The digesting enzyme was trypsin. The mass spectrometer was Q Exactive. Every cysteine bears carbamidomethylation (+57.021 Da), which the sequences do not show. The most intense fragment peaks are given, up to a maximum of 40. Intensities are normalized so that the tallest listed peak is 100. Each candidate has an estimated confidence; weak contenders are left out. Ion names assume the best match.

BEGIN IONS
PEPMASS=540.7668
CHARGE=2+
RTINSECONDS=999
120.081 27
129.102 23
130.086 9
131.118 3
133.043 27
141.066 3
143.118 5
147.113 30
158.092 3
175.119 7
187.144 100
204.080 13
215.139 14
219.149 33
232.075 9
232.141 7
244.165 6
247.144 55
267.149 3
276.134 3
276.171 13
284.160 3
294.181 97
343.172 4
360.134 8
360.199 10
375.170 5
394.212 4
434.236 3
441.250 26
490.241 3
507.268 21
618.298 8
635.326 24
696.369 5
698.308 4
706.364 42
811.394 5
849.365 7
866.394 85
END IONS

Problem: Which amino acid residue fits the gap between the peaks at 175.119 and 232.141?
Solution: The separation is 57.022, consistent with glycine (G) at residue mass 57.021.

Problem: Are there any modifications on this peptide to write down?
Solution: No modification to report.

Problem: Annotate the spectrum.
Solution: a2+ at 187.144; y7+ at 866.394; y6+ at 706.364; imm C(cam) at 133.043; imm F at 120.081; y5+ at 635.326; y4+ at 507.268; b2+ at 215.139; CA-CO internal at 204.080; y3+ at 360.199; CA internal at 232.075; CAQ internal at 360.134; y5-NH3+ at 618.298; y2+ at 232.141; y7-NH3+ at 849.365; y1+ at 175.119; b3+ at 375.170; y3-NH3+ at 343.172; y1-NH3+ at 158.092; QF internal at 276.134; y8++ at 490.241

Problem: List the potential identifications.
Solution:
1. TLCAQFQGR	99%